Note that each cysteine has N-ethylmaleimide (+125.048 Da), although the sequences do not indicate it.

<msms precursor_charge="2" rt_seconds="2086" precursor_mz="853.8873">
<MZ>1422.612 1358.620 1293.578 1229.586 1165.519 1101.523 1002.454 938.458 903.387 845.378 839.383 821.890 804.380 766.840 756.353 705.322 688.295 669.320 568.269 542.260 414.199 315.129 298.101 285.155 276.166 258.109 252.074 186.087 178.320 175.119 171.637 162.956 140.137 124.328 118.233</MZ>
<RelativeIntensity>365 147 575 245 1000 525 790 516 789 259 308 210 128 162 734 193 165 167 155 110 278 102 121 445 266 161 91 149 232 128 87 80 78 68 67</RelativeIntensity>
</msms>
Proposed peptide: VGQEQYVM[Oxidation]STYETR
Posterior probability: 99%
Other contenders: none close
PTMs: oxidation on M8 | Formula: C72H111N19O27S | Error: -1.0 ppm | Bonds covered: 10 of 13 | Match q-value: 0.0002 | Protein match: Organic solute transporter Ostalpha-domain containing protein (FGENESH: predicted gene_8.173, A0A0K3CIJ0) | Residues: 521-534 | Species: Rhodotorula toruloides | Order not fixed by the main ion series: V1-Q3, Y11-E12
Peaks accounted for: 175.119 y1, 186.087 int. GQ, 258.109 int. QE, 276.166 y2, 285.155 b3, 315.129 int. GQE, 414.199 b4, 542.260 b5, 568.269 y4, 669.320 y5, 688.295 b6-17, 705.322 b6, 756.353 y6, 766.840 y12-18^2+, 821.890 parent-64^2+, 839.383 y7-64, 845.378 parent-17^2+, 903.387 y7, 938.458 y8-64, 1002.454 y8, 1101.523 y9-64, 1165.519 y9, 1229.586 y10-64, 1293.578 y10, 1358.620 y11-64, 1422.612 y11

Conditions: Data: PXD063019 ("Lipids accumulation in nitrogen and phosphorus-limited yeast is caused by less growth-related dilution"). Species listed for the study: Yarrowia lipolytica and Rhodotorula toruloides. Conditions of this sample: strain: IFO0880; material: cells; method: label-free data-dependent acquisition, Orbitrap Fusion Lumos. The enzyme used for digestion was trypsin. Acquired with HCD fragmentation.